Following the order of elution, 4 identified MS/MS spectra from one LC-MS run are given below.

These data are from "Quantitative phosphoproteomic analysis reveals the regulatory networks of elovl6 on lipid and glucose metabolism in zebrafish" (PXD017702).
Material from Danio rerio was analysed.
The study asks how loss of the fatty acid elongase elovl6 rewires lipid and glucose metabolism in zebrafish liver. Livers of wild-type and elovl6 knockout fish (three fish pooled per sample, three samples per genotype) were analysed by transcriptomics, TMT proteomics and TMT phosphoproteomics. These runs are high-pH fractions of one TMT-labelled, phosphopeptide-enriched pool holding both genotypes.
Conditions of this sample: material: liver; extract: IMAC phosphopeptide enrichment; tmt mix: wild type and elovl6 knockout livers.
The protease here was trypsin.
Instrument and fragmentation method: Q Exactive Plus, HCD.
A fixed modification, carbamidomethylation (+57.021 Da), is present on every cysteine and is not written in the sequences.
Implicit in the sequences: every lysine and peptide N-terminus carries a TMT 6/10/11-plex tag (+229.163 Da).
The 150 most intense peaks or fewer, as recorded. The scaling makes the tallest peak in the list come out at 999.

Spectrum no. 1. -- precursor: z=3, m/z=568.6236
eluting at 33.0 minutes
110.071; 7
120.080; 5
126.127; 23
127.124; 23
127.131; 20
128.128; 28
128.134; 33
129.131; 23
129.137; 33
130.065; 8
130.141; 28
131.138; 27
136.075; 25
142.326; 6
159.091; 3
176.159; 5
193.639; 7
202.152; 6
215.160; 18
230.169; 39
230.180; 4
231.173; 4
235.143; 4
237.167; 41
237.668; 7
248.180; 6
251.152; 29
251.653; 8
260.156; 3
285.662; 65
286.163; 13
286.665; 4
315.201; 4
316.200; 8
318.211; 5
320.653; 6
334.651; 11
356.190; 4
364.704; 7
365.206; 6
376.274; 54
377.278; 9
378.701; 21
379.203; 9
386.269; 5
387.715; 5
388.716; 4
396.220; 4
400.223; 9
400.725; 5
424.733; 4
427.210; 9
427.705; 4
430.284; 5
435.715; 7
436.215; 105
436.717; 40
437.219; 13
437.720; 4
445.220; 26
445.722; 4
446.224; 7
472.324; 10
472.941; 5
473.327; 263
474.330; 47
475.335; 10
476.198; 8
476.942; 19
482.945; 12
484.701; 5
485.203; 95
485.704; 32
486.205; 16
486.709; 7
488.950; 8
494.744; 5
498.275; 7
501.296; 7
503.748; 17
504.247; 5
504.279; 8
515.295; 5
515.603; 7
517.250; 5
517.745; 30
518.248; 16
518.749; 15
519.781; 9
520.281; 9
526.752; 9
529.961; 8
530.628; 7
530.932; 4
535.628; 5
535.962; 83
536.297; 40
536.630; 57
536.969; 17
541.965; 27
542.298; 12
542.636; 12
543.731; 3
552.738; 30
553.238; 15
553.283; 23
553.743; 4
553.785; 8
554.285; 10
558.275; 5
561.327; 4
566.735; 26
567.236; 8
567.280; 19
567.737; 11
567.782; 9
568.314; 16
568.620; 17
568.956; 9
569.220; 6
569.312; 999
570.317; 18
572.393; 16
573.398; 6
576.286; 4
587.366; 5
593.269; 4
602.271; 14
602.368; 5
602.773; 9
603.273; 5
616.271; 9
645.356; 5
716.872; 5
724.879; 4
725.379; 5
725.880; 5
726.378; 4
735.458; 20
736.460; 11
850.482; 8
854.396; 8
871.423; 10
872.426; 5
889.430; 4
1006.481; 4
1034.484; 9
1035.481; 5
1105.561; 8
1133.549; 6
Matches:
- RDS[Phospho]WDYVPK | 99%
Share of listed intensity explained: 50% | Backbone bonds with an ion: 8 of 8
Identified fragments: 376.274: y1+ | 473.327: y2+ | 237.167: y2++ | 572.393: y3+ | 735.458: y4+ | 850.482: y5+ | 386.269: b1+ | 193.639: b1++ | 501.296: b2+ | 251.152: b2++ | 334.651: b3++ | 485.203: b5++ | 566.735: b6++ | 616.271: b7++ | 285.662: b3-H3PO4++ | 378.701: b4-H3PO4++ | 871.423: b5-H3PO4+ | 436.215: b5-H3PO4++ | 476.198: b5-H2O++ | 1034.484: b6-H3PO4+ | 517.745: b6-H3PO4++ | 1133.549: b7-H3PO4+ | 535.962: parent-H3PO4+++ | 568.620: parent+++ | 136.075: immonium Y | 159.091: immonium W | 230.169: intact tag | 126.127: reporter ion | 127.124: reporter ion | 127.131: reporter ion | 128.128: reporter ion | 128.134: reporter ion | 129.131: reporter ion | 129.137: reporter ion | 130.141: reporter ion | 131.138: reporter ion | 231.173: intact tag 13C | 237.668: y2++ 13C | 251.653: b2++ 13C | 286.163: b3-H3PO4++ 13C | 286.665: b3-H3PO4++ 13C2 | 377.278: y1+ 13C | 379.203: b4-H3PO4++ 13C | 436.717: b5-H3PO4++ 13C | 437.219: b5-H3PO4++ 13C2 | 437.720: b5-H3PO4++ 13C3 | 474.330: y2+ 13C | 475.335: y2+ 13C2 | 485.704: b5++ 13C | 486.205: b5++ 13C2 | 486.709: b5++ 13C3 | 518.248: b6-H3PO4++ 13C | 518.749: b6-H3PO4++ 13C2 | 536.297: parent-H3PO4+++ 13C | 536.630: parent-H3PO4+++ 13C2 | 536.969: parent-H3PO4+++ 13C3 | 567.236: b6++ 13C | 567.737: b6++ 13C2 | 568.956: parent+++ 13C | 573.398: y3+ 13C | 736.460: y4+ 13C | 872.426: b5-H3PO4+ 13C | 1035.481: b6-H3PO4+ 13C

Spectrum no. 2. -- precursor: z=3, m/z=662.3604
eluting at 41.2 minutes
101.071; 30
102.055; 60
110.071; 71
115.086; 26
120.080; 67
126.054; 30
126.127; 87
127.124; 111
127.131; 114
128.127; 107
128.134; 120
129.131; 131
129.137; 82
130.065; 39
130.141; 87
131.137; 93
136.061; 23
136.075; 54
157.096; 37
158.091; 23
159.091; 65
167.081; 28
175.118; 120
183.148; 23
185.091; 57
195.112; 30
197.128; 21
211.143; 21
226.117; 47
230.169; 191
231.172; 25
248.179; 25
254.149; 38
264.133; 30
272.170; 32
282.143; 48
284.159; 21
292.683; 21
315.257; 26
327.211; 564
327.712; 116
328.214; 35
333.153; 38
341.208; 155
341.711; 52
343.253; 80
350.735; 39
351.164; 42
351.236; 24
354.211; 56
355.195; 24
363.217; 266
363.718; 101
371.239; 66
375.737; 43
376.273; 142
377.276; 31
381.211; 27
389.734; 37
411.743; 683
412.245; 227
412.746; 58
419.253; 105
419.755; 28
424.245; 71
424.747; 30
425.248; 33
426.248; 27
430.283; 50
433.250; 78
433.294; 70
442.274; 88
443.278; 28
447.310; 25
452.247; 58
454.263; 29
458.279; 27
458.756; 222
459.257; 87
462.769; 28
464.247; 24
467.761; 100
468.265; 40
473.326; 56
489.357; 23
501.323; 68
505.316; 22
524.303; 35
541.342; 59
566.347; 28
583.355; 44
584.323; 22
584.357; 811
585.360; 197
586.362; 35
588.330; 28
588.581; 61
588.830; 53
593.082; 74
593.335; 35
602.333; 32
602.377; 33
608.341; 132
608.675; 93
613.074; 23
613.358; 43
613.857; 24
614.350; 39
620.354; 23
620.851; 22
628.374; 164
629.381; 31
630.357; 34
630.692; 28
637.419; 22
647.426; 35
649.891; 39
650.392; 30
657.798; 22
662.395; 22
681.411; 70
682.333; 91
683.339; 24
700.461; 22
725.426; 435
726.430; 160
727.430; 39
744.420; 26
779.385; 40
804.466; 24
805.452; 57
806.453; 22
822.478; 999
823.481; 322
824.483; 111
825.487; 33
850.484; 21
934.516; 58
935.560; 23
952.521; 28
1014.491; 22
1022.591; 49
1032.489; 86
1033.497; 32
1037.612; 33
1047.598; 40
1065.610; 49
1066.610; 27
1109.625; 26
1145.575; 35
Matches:
- ISAT[Phospho]PPSSLPPSVAPVR | 99%
Share of listed intensity explained: 64% | Backbone bonds with an ion: 15 of 16
Identified fragments: 175.118: y1+ | 371.239: y3+ | 442.274: y4+ | 541.342: y5+ | 628.374: y6+ | 725.426: y7+ | 363.217: y7++ | 822.478: y8+ | 411.743: y8++ | 935.560: y9+ | 1022.591: y10+ | 1109.625: y11+ | 343.253: b1+ | 430.283: b2+ | 501.323: b3+ | 682.333: b4+ | 779.385: b5+ | 158.091: y1-NH3+ | 354.211: y3-NH3+ | 804.466: y8-H2O+ | 805.452: y8-NH3+ | 584.357: b4-H3PO4+ | 681.411: b5-H3PO4+ | 952.521: b8-H3PO4+ | 1032.489: b8-H2O+ | 1065.610: b9-H3PO4+ | 1145.575: b9-H2O+ | 315.257: a1+ | 473.326: a3+ | 157.096: int(PS-CO) | 167.081: int(PS-H2O) | 183.148: int(LP-CO) | 185.091: int(PS) | 195.112: int(PP) | 197.128: int(PV) | 211.143: int(LP) | 264.133: int(PPS-H2O) | 282.143: int(PPS) | 284.159: int(PSV) | 355.195: int(PSVA) | 381.211: int(PPSV) | 452.247: int(PPSVA) | 230.169: intact tag | 126.127: reporter ion | 127.124: reporter ion | 127.131: reporter ion | 128.127: reporter ion | 128.134: reporter ion | 129.131: reporter ion | 129.137: reporter ion | 130.141: reporter ion | 131.137: reporter ion | 231.172: intact tag 13C | 363.718: y7++ 13C | 412.245: y8++ 13C | 412.746: y8++ 13C2 | 443.278: y4+ 13C | 585.360: b4-H3PO4+ 13C | 586.362: b4-H3PO4+ 13C2 | 629.381: y6+ 13C | 683.339: b4+ 13C | 726.430: y7+ 13C | 727.430: y7+ 13C2 | 806.453: y8-NH3+ 13C | 823.481: y8+ 13C | 824.483: y8+ 13C2 | 825.487: y8+ 13C3 | 1033.497: b8-H2O+ 13C | 1066.610: b9-H3PO4+ 13C

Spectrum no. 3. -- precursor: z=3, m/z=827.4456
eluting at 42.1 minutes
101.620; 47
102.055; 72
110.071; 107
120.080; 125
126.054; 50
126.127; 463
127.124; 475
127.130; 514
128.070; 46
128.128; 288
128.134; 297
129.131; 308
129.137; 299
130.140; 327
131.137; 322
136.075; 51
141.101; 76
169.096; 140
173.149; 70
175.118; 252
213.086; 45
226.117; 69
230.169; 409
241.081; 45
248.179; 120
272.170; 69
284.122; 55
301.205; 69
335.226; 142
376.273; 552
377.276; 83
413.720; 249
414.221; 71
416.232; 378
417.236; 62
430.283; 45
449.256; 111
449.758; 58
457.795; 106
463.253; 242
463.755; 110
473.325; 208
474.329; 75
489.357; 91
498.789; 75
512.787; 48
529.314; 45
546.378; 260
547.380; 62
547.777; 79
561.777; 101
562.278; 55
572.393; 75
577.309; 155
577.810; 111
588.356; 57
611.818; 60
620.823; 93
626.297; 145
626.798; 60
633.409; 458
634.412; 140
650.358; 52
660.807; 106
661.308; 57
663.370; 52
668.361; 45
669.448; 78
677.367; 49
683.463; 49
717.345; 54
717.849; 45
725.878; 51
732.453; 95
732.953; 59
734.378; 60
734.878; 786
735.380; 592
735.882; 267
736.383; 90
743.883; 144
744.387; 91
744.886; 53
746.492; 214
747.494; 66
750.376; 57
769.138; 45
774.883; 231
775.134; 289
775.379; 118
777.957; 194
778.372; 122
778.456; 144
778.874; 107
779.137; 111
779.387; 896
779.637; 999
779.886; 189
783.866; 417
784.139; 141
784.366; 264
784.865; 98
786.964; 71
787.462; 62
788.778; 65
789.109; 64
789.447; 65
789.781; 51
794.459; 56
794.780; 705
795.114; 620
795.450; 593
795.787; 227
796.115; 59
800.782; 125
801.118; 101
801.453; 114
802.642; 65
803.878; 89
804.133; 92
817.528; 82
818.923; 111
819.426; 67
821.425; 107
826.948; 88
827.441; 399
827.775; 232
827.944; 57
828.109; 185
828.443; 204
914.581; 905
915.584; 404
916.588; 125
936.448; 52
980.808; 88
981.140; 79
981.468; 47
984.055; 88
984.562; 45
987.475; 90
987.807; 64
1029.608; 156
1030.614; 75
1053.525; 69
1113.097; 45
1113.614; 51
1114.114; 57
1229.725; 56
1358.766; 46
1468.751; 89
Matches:
- ADQRGS[Phospho]VVESIDPALSGIK | 99%
Share of listed intensity explained: 66% | Backbone bonds with an ion: 12 of 18
Identified fragments: 376.273: y1+ | 489.357: y2+ | 546.378: y3+ | 633.409: y4+ | 746.492: y5+ | 817.528: y6+ | 914.581: y7+ | 457.795: y7++ | 1029.608: y8+ | 1229.725: y10+ | 1358.766: y11+ | 301.205: b1+ | 416.232: b2+ | 561.777: b8++ | 626.297: b9++ | 783.866: b12++ | 984.055: y17-H3PO4++ | 413.720: b6-H3PO4++ | 463.253: b7-H3PO4++ | 512.787: b8-H3PO4++ | 577.309: b9-H3PO4++ | 620.823: b10-H3PO4++ | 660.807: b10-H2O++ | 677.367: b11-H3PO4++ | 717.345: b11-H2O++ | 1468.751: b12-H3PO4+ | 734.878: b12-H3PO4++ | 818.923: b14-H3PO4++ | 987.475: b17-H2O++ | 794.780: parent-H3PO4+++ | 827.441: parent+++ | 141.101: int(PA-CO) | 169.096: int(PA) | 213.086: int(DP) | 284.122: int(DPA) | 102.055: immonium E | 230.169: intact tag | 126.127: reporter ion | 127.124: reporter ion | 127.130: reporter ion | 128.128: reporter ion | 128.134: reporter ion | 129.131: reporter ion | 129.137: reporter ion | 130.140: reporter ion | 131.137: reporter ion | 377.276: y1+ 13C | 414.221: b6-H3PO4++ 13C | 417.236: b2+ 13C | 463.755: b7-H3PO4++ 13C | 547.380: y3+ 13C | 562.278: b8++ 13C | 577.810: b9-H3PO4++ 13C | 626.798: b9++ 13C | 634.412: y4+ 13C | 661.308: b10-H2O++ 13C | 717.849: b11-H2O++ 13C | 735.380: b12-H3PO4++ 13C | 735.882: b12-H3PO4++ 13C2 | 736.383: b12-H3PO4++ 13C3 | 747.494: y5+ 13C | 784.366: b12++ 13C | 784.865: b12++ 13C2 | 795.114: parent-H3PO4+++ 13C | 795.450: parent-H3PO4+++ 13C2 | 795.787: parent-H3PO4+++ 13C3 | 819.426: b14-H3PO4++ 13C | 827.775: parent+++ 13C | 828.109: parent+++ 13C2 | 828.443: parent+++ 13C3 | 915.584: y7+ 13C | 916.588: y7+ 13C2 | 984.562: y17-H3PO4++ 13C | 1030.614: y8+ 13C

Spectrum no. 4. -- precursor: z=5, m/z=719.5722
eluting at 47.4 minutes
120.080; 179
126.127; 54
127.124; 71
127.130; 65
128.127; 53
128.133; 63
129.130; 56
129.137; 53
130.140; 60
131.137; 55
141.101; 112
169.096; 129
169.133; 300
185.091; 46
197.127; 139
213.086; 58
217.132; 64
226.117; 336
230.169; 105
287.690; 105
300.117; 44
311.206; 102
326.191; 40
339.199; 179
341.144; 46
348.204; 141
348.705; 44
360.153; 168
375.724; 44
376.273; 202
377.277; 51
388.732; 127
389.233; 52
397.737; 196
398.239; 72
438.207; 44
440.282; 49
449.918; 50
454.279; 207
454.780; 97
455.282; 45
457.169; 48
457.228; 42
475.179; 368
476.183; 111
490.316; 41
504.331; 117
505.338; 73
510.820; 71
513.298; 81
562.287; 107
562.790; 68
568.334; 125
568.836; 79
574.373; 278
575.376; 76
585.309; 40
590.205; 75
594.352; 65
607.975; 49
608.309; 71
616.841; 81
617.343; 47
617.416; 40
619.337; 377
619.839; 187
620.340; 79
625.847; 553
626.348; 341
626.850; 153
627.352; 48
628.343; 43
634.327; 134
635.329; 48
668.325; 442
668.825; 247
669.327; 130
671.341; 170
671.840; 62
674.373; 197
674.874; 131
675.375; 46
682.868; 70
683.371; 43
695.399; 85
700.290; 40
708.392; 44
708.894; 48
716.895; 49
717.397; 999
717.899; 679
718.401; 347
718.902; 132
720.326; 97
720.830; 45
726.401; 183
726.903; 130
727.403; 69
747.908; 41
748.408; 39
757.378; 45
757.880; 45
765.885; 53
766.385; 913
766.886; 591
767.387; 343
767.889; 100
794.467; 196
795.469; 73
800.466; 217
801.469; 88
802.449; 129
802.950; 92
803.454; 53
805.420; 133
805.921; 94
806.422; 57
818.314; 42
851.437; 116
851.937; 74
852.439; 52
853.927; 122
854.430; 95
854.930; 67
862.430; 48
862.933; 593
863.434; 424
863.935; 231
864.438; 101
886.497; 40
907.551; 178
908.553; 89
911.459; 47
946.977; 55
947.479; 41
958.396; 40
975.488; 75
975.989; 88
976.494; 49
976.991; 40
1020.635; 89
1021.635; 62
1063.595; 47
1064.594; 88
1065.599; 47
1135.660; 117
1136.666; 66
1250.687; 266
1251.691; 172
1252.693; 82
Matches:
- INHTVILDDPFDDPAGLPVPDRS[Phospho]PEPTK | 99%
Share of listed intensity explained: 87% | Backbone bonds with an ion: 20 of 27
Identified fragments: 376.273: y1+ | 574.373: y3+ | 287.690: y3++ | 800.466: y5+ | 562.287: y7++ | 668.325: y9++ | 766.385: y11++ | 851.437: y13++ | 594.352: b3+ | 695.399: b4+ | 348.204: b4++ | 794.467: b5+ | 397.737: b5++ | 907.551: b6+ | 454.279: b6++ | 1020.635: b7+ | 510.820: b7++ | 1135.660: b8+ | 568.334: b8++ | 1250.687: b9+ | 625.847: b9++ | 674.373: b10++ | 747.908: b11++ | 805.420: b12++ | 862.933: b13++ | 911.459: b14++ | 946.977: b15++ | 975.488: b16++ | 513.298: y7-H3PO4++ | 619.337: y9-H3PO4++ | 717.397: y11-H3PO4++ | 757.378: y11-H2O++ | 802.449: y13-H3PO4++ | 886.497: y15-H3PO4++ | 339.199: b4-H2O++ | 388.732: b5-H2O++ | 616.841: b9-H2O++ | 853.927: b13-H2O++ | 141.101: int(PA-CO) | 169.096: int(PA) | 169.133: int(PV-CO) | 185.091: int(DP-CO) | 197.127: int(PV) | 213.086: int(DP) | 226.117: int(PAG) | 341.144: int(DPAG) | 360.153: int(DPF) | 457.228: int(ILDD) | 475.179: int(DDPF) | 120.080: immonium F | 230.169: intact tag | 126.127: reporter ion | 127.124: reporter ion | 127.130: reporter ion | 128.127: reporter ion | 128.133: reporter ion | 129.130: reporter ion | 129.137: reporter ion | 130.140: reporter ion | 131.137: reporter ion | 348.705: b4++ 13C | 377.277: y1+ 13C | 389.233: b5-H2O++ 13C | 398.239: b5++ 13C | 454.780: b6++ 13C | 455.282: b6++ 13C2 | 476.183: int(DDPF) 13C | 562.790: y7++ 13C | 568.836: b8++ 13C | 575.376: y3+ 13C | 617.343: b9-H2O++ 13C | 619.839: y9-H3PO4++ 13C | 620.340: y9-H3PO4++ 13C2 | 626.348: b9++ 13C | 626.850: b9++ 13C2 | 627.352: b9++ 13C3 | 668.825: y9++ 13C | 669.327: y9++ 13C2 | 674.874: b10++ 13C | 675.375: b10++ 13C2 | 717.899: y11-H3PO4++ 13C | 718.401: y11-H3PO4++ 13C2 | 718.902: y11-H3PO4++ 13C3 | 748.408: b11++ 13C | 757.880: y11-H2O++ 13C | 766.886: y11++ 13C | 767.387: y11++ 13C2 | 767.889: y11++ 13C3 | 795.469: b5+ 13C | 801.469: y5+ 13C | 802.950: y13-H3PO4++ 13C | 803.454: y13-H3PO4++ 13C2 | 805.921: b12++ 13C | 806.422: b12++ 13C2 | 851.937: y13++ 13C | 852.439: y13++ 13C2 | 854.430: b13-H2O++ 13C | 854.930: b13-H2O++ 13C2 | 863.434: b13++ 13C | 863.935: b13++ 13C2 | 864.438: b13++ 13C3 | 908.553: b6+ 13C | 947.479: b15++ 13C | 975.989: b16++ 13C | 976.494: b16++ 13C2 | 976.991: b16++ 13C3 | 1021.635: b7+ 13C | 1136.666: b8+ 13C | 1251.691: b9+ 13C | 1252.693: b9+ 13C2